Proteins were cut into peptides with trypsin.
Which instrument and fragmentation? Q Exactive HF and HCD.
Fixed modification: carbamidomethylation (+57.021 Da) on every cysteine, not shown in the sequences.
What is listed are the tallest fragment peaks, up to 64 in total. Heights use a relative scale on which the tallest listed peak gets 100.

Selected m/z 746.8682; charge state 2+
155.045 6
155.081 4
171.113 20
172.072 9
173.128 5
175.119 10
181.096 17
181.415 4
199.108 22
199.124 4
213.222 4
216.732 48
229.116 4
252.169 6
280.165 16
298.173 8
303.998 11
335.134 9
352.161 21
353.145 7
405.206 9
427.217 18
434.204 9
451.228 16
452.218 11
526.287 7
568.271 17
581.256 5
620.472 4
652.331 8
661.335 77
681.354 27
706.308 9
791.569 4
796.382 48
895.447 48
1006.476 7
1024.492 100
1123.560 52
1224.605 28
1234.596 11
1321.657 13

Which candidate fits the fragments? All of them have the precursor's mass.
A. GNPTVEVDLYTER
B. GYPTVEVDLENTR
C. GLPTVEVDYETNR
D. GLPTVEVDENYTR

Best fit: A

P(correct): 99%
Annotated peaks: b_2-NH3 at 155.045 | internal PT-CO at 171.113 | b_2 at 172.072 | y_1 at 175.119 | internal PT-H2O at 181.096 | internal PT at 199.108 | internal VE at 229.116 | internal PTV-H2O at 280.165 | internal PTV at 298.173 | b_4-H2O at 352.161 | b_4-NH3 at 353.145 | y_3 at 405.206 | internal PTVE at 427.217 | b_5-H2O at 451.228 | b_5-NH3 at 452.218 | internal PTVEV at 526.287 | y_4 at 568.271 | b_6-NH3 at 581.256 | y_11-H2O++ at 652.331 | y_11++ at 661.335 | y_5 at 681.354 | y_6 at 796.382 | y_7 at 895.447 | y_8-H2O at 1006.476 | y_8 at 1024.492 | y_9 at 1123.560 | y_10 at 1224.605 | y_11 at 1321.657